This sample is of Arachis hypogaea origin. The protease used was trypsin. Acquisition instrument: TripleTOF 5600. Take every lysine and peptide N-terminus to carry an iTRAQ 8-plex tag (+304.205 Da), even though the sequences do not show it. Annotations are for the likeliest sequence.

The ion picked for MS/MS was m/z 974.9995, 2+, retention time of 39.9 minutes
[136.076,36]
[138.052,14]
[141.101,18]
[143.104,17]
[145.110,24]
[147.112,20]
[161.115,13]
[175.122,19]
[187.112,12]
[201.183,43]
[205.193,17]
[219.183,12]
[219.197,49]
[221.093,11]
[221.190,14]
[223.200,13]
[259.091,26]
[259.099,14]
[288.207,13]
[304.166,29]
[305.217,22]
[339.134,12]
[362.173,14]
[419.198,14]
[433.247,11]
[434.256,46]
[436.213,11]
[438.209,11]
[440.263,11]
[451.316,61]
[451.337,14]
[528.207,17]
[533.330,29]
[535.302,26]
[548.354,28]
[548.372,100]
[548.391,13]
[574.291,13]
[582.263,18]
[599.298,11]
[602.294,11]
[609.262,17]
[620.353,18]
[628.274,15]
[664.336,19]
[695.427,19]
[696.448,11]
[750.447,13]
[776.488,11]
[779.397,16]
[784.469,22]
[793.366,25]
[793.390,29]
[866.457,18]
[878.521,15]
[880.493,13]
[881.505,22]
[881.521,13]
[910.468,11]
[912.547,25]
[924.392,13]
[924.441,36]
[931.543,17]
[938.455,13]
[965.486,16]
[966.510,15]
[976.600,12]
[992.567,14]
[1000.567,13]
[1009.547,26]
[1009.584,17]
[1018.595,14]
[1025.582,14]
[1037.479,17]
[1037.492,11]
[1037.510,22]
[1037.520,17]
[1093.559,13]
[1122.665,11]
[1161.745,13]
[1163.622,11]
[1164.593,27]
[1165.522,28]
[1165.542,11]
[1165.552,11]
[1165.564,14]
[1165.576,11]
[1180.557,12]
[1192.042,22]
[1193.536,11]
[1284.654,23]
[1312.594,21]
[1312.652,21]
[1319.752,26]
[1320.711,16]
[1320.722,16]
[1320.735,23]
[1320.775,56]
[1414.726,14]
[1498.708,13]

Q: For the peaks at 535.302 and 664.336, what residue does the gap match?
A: Subtraction gives 129.034, which matches the residue mass of glutamate (E) (129.043).

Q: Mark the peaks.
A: 451.316 is y1 +K; 784.469 is y3 +FW; 1414.726 is y8; 434.256 is b1 +E; 535.302 is b2 +T; 664.336 is b3 +E; 793.390 is b4 +E; 924.441 is b5 +M; 1037.510 is b6 +L; 1165.576 is b7 +Q; 1312.652 is b8 +F; 1498.708 is b9 +W; 1284.654 is a8; 966.510 is precursor-NH3++

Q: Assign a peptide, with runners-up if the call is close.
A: {"ETEEMLQFWK": "secure, 99%"}